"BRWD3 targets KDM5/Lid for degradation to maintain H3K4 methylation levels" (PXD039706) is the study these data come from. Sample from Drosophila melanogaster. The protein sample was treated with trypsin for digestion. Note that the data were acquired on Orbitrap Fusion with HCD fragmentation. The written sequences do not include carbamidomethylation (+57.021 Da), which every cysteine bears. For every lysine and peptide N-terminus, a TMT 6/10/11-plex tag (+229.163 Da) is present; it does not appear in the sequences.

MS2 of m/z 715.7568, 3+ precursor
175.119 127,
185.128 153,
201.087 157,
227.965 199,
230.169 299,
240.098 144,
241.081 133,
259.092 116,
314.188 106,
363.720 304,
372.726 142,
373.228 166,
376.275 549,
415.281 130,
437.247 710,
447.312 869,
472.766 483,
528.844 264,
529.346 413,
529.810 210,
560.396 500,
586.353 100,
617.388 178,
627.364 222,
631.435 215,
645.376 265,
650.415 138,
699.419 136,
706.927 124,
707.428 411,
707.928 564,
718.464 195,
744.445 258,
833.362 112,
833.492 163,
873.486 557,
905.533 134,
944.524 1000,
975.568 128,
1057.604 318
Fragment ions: 185.128 [int. AI], 201.087 [int. EA], 230.169 [tag ion], 376.275 [y1], 447.312 [y2], 560.396 [y3], 627.364 [b4-H2O], 631.435 [y4], 645.376 [b4], 718.464 [y5], 744.445 [b5], 833.492 [y6], 873.486 [b6], 944.524 [b7], 975.568 [y8], 1057.604 [b8]
Leading candidate: VTQSVEAILAADSAIAK (almost certain, 99%)
Cleavages seen: 12 of 16
Residues the ladder does not order: V1-S4